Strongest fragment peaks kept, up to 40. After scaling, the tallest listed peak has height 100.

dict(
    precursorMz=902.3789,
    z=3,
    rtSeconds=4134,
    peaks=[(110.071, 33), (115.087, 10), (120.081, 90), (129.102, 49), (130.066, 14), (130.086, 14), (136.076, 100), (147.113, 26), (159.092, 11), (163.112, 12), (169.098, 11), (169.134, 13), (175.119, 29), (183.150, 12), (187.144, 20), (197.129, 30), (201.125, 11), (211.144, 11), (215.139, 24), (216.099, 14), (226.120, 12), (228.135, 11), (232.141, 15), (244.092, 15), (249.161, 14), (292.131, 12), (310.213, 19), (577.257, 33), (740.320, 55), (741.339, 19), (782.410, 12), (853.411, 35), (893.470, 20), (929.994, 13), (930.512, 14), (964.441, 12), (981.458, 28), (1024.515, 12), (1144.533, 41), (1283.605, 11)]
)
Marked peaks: imm F = 120.081, imm Y = 136.076, y1+ = 175.119, a2+ = 216.099, y2+ = 232.141, b2+ = 244.092, internal-YQ = 292.131, y5+ = 577.257, y6+ = 740.320, y7+ = 853.411, y8-NH3+ = 964.441, y8+ = 981.458, y9+ = 1144.533
Putative peptide: NESC(+57.02)SENYTTDFIYQLYSEEGR
How sure: 90%
Also possible: -
Intensity explained: 51% | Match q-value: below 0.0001 | Source protein: ATP-dependent 6-phosphofructokinase, platelet type (PFKP, P47859) | Measured neutral mass: 2704.115 Da

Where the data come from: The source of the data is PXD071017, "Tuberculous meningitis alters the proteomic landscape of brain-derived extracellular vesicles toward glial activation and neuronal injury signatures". Sampled organism(s): Oryctolagus cuniculus. Recorded for this sample: material: brain-derived extracellular vesicles. Digestion enzyme: trypsin. Data acquired on Orbitrap Exploris 240.